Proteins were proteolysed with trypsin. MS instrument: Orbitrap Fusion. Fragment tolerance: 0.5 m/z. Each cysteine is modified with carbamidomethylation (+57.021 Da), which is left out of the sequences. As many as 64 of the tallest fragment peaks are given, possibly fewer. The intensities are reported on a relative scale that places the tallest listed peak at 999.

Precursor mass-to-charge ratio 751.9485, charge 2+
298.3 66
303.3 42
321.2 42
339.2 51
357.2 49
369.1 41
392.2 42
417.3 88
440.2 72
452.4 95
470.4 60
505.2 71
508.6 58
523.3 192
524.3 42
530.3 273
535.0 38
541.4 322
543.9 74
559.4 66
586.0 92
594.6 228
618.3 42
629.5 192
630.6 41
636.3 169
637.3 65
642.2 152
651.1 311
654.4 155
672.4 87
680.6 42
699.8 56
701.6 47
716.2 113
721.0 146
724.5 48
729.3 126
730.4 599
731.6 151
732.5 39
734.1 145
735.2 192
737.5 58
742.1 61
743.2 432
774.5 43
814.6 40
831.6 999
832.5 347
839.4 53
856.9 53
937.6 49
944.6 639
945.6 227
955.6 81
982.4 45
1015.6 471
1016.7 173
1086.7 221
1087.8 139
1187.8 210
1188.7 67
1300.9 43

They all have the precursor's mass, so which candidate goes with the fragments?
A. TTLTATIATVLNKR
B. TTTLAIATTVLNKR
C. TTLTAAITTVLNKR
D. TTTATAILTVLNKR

Answer: C

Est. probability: 99%
Assignments: b3-H2O = 298.3, y2 = 303.3, b4 or y3 = 417.3, b5-H2O = 470.4, y4 = 530.3, b6-H2O = 541.4, y10++ = 543.9, b6 = 559.4, y11++ = 594.6, y5 = 629.5, y5 iso1 = 630.6, y12-H2O++ = 642.2, y12++ = 651.1, b7-H2O = 654.4, b7 = 672.4, y13++ = 701.6, y6 = 730.4, y6 iso1 = 731.6, precursor-H2O++ = 743.2, y7-NH3 = 814.6, y7 = 831.6, y7 iso1 = 832.5, y8 = 944.6, y8 iso1 = 945.6, b10-H2O = 955.6, y9 = 1015.6, y9 iso1 = 1016.7, y10 or b11 = 1086.7, y11 = 1187.8, y11 iso1 = 1188.7